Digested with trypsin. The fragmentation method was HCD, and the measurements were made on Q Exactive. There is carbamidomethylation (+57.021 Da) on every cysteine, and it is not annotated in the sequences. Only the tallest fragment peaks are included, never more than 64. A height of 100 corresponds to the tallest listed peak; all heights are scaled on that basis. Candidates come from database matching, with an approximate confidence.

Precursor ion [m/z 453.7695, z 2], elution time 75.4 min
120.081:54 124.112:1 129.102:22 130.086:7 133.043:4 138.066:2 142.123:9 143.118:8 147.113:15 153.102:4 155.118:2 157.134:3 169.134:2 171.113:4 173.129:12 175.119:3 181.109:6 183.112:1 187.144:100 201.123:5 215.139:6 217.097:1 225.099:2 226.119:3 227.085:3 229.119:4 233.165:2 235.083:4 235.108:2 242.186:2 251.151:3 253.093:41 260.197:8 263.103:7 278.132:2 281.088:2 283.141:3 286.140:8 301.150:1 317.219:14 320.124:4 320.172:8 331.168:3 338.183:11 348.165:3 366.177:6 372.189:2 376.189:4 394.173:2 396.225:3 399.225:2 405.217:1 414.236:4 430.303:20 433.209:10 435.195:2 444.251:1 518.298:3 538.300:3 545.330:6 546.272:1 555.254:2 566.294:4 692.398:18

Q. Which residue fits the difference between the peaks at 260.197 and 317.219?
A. Here the gap is 57.022, a match for glycine (G) with its residue mass of 57.021.

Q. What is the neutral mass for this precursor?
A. The expression (m/z − 1.00728) × 2 evaluates to 905.524 Da.

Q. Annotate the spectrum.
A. a2 (187.144), imm. F (120.081), y1-H2O (129.102), y4 (430.303), y6 (692.398), y1 (147.113), y3 (317.219), int FDLG (433.209), int DLG (286.140), int LG-CO (143.118), y2 (260.197), y1-NH3 (130.086), int FD (263.103), b2 (215.139), y5 (545.330), int DL-CO (201.123), int IFD (376.189), int DL (229.119), int LG (171.113), int FD-CO (235.108), y2-H2O (242.186), int DLGL (399.225)

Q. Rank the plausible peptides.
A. TIFDLGLK, probability 0.99

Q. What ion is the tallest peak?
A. m/z 187.144 corresponds to a2, i.e. the first 2 residues (TI), charge 1+, minus CO.

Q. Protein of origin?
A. DNA helicase RecQ (recQ, Q73QW7), residues 582 to 589.